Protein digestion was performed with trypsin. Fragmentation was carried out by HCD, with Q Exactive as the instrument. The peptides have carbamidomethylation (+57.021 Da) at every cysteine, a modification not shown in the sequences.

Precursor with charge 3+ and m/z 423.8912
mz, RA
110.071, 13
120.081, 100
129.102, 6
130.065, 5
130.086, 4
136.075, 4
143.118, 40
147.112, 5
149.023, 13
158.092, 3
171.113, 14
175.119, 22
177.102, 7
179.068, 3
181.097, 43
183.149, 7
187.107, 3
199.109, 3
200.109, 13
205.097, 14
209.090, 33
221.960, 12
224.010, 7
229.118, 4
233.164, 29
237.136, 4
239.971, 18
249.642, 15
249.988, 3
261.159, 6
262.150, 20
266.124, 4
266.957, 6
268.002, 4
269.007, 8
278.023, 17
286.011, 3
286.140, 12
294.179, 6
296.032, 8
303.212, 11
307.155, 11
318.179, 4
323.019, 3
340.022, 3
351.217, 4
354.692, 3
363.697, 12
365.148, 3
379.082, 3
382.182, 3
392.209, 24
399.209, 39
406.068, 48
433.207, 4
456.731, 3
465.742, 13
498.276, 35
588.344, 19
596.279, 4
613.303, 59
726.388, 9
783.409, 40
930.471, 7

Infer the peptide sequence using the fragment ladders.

The precursor ion at m/z 423.8912 carries charge 3+, so its neutral mass is 1268.652 Da.

The y-ion series, read from the C-terminus, with a start of 19.018 (water plus a proton):
y1 175.119: +156.101 = R
y2 262.150: +87.031 = S
y3 399.209: +137.059 = H
y4 498.276: +99.067 = V
y5 613.303: +115.027 = D
y6 726.388: +113.085 = L/I
y7 783.409: +57.021 = G
y8 930.471: +147.062 = F
Final y -> MH+: 339.19 = an unresolved gap

Putting the steps together: {339.19}FGLDVHSR. This is not a full sequence. Any L could be I.

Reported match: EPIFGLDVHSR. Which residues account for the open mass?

- EPI: calculated 339.179, observed 339.19
The peptide's calculated mass is 1268.651 Da.

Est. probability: 99%
Annotated peaks: 175.119: y1 | 262.150: y2 | 399.209: y3 | 200.109: y3++ | 498.276: y4 | 249.642: y4++ | 613.303: y5 | 307.155: y5++ | 726.388: y6 | 363.697: y6++ | 783.409: y7 | 392.209: y7++ | 930.471: y8 | 465.742: y8++ | 158.092: y1-NH3 | 382.182: y3-NH3 | 596.279: y5-NH3 | 354.692: y6-H2O++ | 209.090: b2-H2O | 199.109: a2 | 143.118: int GL-CO | 171.113: int GL | 177.102: int FG-CO | 205.097: int FG | 229.118: int LD | 233.164: int IF-CO | 237.136: int VH | 261.159: int IF | 286.140: int GLD | 318.179: int IFG | 433.207: int FGLD | 110.071: imm(H) | 120.081: imm(F)